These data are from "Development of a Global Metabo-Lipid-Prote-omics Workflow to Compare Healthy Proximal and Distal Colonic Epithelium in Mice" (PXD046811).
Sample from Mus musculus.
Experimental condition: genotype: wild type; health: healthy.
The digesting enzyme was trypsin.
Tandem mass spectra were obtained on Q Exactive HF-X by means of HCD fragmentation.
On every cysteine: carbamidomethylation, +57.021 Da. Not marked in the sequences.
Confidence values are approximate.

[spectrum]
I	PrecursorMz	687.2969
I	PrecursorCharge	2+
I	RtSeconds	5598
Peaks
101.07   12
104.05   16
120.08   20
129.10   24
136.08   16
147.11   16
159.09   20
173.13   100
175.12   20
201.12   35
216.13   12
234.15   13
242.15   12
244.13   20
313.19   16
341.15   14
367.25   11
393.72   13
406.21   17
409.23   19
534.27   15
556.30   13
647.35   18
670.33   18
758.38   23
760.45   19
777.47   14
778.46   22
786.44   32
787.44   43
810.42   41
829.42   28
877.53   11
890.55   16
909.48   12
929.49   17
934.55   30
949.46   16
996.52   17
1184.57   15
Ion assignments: 175.12 y1 | 409.23 y3 | 556.30 y4 | 758.38 y6 | 829.42 y7 | 104.05 immonium M | 120.08 immonium F | 159.09 immonium W
Assignment: CQ[Ammonia-loss]SWAAMFPHR, leaning
Neutral mass: 1372.579 Da